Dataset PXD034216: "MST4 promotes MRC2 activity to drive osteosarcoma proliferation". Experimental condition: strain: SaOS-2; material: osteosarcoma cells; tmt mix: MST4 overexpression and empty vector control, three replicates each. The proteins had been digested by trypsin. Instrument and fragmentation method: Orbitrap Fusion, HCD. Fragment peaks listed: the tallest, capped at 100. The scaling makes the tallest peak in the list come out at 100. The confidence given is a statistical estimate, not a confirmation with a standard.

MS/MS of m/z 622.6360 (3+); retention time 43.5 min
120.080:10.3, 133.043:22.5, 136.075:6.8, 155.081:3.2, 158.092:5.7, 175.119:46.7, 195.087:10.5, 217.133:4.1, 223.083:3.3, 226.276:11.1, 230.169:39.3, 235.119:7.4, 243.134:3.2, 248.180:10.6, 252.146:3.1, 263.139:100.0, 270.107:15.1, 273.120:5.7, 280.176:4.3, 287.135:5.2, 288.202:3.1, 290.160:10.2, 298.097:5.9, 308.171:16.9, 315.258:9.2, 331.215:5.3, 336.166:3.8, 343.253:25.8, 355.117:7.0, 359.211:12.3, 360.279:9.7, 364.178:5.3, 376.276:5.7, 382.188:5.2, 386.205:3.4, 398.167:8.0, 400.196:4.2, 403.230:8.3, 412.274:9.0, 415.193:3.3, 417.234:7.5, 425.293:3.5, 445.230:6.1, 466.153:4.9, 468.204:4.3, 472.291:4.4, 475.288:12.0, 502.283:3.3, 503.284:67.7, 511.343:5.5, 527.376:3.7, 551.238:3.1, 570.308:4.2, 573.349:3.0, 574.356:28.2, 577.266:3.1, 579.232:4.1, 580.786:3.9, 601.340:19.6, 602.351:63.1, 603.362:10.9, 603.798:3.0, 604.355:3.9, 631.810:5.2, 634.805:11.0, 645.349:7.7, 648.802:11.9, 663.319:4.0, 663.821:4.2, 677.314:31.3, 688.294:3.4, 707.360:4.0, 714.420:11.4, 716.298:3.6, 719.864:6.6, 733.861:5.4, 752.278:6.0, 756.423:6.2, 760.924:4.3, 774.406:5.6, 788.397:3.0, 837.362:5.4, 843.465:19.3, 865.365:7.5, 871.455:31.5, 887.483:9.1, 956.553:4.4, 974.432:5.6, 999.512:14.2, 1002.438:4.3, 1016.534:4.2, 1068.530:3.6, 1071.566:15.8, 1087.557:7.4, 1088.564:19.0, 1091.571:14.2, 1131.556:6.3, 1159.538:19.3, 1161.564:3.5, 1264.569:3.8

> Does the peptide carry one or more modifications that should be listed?
Yes. Mods: a TMT 6/10/11-plex tag on the N-terminus, carbamidomethylation on C2 and carbamidomethylation on C8.

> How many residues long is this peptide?
Length: 14 residues.

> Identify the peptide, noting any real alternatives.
{"[TMT6plex]-LC[Carbamidomethyl]VPGDQC[Carbamidomethyl]HGLHPF": 0.99}

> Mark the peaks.
imm F (120.080); imm C(cam) (133.043); internal PG (155.081); internal HG (195.087); intact tag (230.169); internal HP (235.119); y2 (263.139); internal PGD (270.107); internal C[Carbamidomethyl]H (298.097); internal HGL (308.171); a1 (315.258); b1 (343.253); internal C[Carbamidomethyl]HG (355.117); y3-H2O (382.188); internal PGDQ (398.167); y3 (400.196); internal HGLH (445.230); internal C[Carbamidomethyl]HGL (468.204); a2 (475.288); b2 (503.284); y5 (570.308); a3 (574.356); b3 (602.351); b9^2 (648.802); b10^2 (677.314); y6 (707.360); b11^2 (733.861); b5 (756.423); b6 (871.455); b7 (999.512); b8 (1159.538)

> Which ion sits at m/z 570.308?
The peak at m/z 570.308 comes from y5, that is, the last 5 residues (GLHPF), charge 1+.

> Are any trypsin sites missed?
No, none.

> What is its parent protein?
Peroxisomal acyl-coenzyme A oxidase 3 (ACOX3, O15254), residues 213 to 226.

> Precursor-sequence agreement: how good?
Theoretical m/z = 622.6378, thus error = -2.9 ppm.